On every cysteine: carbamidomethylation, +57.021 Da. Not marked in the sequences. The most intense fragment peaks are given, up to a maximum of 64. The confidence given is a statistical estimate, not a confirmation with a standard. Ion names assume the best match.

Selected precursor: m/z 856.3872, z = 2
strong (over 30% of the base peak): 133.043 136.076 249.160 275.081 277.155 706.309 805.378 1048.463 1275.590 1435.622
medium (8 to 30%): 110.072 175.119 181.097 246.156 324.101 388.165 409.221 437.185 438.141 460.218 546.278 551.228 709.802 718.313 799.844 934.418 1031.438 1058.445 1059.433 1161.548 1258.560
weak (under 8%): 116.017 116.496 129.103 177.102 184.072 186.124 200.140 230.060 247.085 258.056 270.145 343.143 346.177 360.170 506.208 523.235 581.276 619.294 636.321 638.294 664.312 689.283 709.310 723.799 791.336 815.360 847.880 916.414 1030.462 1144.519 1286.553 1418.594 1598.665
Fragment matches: y1 +R (175.119) | y2 +A (246.156) | y3 +Y (409.221) | y4 +H (546.278) | y5 +C (706.309) | y6 +V (805.378) | y7 +E (934.418) | y8 +N (1048.463) | y9 +I (1161.548) | y9 2+ (581.276) | y10 +N (1275.590) | y10 2+ (638.294) | y11 +C (1435.622) | y11 2+ (718.313) | y12 2+ +Y (799.844) | b2 +IY (277.155) | b3 +C (437.185) | b4 +N (551.228) | b5 +I (664.312) | y5-NH3 (689.283) | y7-H2O (916.414) | y8-NH3 (1031.438) | y9-NH3 (1144.519) | y10-NH3 (1258.560) | y11-NH3 (1418.594) | y11-H2O 2+ (709.310) | y11-NH3 2+ (709.802) | y12-NH3 2+ (791.336) | a2 (249.160) | a4 (523.235) | a5 (636.321) | parent-NH3 2+ (847.880) | internal CN-CO (247.085) | internal CN (275.081) | internal YC (324.101) | internal CNI (388.165) | internal YCN (438.141) | Imm-H (110.072) | Imm-C(cam) (133.043) | Imm-Y (136.076)
Proposed peptides:
1. IYCNINEVCHYAR | very strong, 99%
Calculated mass: 1710.7606 Da | Explained intensity: 86% | Backbone bonds with an ion: 12 of 12 | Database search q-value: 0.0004

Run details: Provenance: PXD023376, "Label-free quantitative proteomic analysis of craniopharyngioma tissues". The sample comes from Homo sapiens. Sample conditions: material: tumor tissue; clinical group: adamantinomatous craniopharyngioma. The proteins had been digested by trypsin. Spectra from Q Exactive Plus, fragmentation method HCD.